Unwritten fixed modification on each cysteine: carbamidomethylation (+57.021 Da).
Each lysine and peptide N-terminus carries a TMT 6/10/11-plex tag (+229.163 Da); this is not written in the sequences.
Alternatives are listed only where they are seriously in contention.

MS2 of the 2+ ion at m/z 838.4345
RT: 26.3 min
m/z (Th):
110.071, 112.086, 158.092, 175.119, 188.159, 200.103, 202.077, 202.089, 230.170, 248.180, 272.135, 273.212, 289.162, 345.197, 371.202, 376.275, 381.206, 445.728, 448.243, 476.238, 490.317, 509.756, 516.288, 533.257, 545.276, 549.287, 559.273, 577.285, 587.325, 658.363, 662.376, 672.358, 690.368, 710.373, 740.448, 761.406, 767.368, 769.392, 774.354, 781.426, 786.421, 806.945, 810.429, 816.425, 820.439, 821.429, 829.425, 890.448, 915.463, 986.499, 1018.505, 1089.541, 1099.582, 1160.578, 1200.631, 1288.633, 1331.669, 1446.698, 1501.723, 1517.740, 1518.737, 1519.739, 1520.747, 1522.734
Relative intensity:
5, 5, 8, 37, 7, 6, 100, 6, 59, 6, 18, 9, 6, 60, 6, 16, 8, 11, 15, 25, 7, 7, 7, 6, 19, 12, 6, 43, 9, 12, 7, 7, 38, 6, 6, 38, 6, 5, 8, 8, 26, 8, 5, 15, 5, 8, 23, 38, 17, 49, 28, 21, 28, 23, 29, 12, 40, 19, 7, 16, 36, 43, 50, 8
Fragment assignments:
175.12 → y1 +R
289.16 → y2 +N
516.29 → y4 +QV
587.33 → y5 +A
658.36 → y6 +A
786.42 → y7 +Q
915.46 → y8 +E
986.50 → y9 +A
1099.58 → y10 +I
1200.63 → y11 +T
1331.67 → y12 +M
345.20 → b1 +N[+0.9840]
476.24 → b2 +M
577.29 → b3 +T
690.37 → b4 +I
761.41 → b5 +A
890.45 → b6 +E
1018.51 → b7 +Q
1089.54 → b8 +A
1160.58 → b9 +A
1288.63 → b10 +Q
158.09 → y1-NH3
272.14 → y2-NH3
371.20 → y3-NH3
769.39 → y7-NH3
559.27 → b3-H2O
672.36 → b4-H2O
448.24 → a2
549.29 → a3
662.38 → a4
829.43 → prec-H2O^2+
200.10 → internal-QA
112.09 → R-NH3 immonium
230.17 → cleaved tag
Candidate peptides:
- N[+0.9840]MTIAEQAAQVNR	99%
Elemental formula: C66[13C]4H119N20[15N]O24S
Backbone bonds with an ion: 12 of 12
Observed mass: 1674.854 Da

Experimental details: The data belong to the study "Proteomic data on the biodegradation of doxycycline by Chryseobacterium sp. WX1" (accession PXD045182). The sample under study is from Chryseobacterium sp. P567. Conditions of this sample: strain: WX1; material: cells; time: 24 h; medium: doxycycline degradation medium. Cleavage enzyme: trypsin. Instrument: Orbitrap Exploris 480, HCD.